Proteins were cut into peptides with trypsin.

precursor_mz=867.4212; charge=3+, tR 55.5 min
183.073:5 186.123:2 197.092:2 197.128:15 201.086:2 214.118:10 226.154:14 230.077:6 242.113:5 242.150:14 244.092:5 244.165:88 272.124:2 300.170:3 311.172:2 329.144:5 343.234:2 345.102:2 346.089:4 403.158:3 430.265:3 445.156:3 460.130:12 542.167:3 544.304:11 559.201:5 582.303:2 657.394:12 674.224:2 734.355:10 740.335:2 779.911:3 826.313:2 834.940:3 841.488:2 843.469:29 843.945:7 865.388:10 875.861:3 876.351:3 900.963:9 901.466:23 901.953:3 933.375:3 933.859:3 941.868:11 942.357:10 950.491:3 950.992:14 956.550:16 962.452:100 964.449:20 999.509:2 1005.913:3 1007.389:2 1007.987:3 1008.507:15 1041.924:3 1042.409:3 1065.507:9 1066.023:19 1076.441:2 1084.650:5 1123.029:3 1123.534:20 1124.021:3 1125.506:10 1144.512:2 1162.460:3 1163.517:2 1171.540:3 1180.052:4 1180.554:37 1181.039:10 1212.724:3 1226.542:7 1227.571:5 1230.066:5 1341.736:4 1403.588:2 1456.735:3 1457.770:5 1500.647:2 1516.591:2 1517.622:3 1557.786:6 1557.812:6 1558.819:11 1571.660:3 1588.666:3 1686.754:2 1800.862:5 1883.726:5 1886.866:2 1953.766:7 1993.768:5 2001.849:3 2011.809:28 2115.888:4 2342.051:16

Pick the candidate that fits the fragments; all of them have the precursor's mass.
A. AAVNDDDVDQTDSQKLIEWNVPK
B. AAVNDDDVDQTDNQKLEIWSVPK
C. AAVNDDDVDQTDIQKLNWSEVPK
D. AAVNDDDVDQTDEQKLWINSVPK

D, that is, AAVNDDDVDQTDEQKLWINSVPK. Matching b and y ions: 11 for A, 12 for B, 12 for C and 19 for D.

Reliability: 0.99
Assigned peaks:
226.154 y2-H2O
242.150 b3
244.165 y2
329.144 internal VND
343.234 y3
345.102 internal NDD
346.089 internal DDD
430.265 y4
445.156 internal DDDV
460.130 internal NDDD
544.304 y5
657.394 y6
834.940 y14-NH3^2+
843.469 y7
900.963 y15^2+
950.491 y16^2+
956.550 y8
1065.507 y18^2+
1084.650 y9
1123.029 y19^2+
1171.540 y20-NH3^2+
1180.052 y20^2+
1212.724 y10
1227.571 b22^2+
1341.736 y11
1516.591 b14
1557.812 y13
2342.051 y20-NH3